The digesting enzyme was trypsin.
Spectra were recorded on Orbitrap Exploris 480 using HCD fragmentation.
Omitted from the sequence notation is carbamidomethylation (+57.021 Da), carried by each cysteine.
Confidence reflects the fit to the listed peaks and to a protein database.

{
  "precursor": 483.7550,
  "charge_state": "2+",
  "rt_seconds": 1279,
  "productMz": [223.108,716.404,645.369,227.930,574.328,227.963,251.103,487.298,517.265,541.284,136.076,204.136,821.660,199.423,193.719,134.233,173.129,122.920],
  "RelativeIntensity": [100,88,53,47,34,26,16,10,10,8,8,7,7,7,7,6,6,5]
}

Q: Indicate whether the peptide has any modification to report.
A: Modifications to report: none.

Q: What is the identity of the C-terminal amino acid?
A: R = arginine.

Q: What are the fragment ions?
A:
- 487.298: y4+
- 574.328: y5+
- 645.369: y6+
- 716.404: y7+
- 251.103: b2+
- 223.108: a2+
- 136.076: Y immonium

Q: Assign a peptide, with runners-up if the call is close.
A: SYAASIQAR, 99%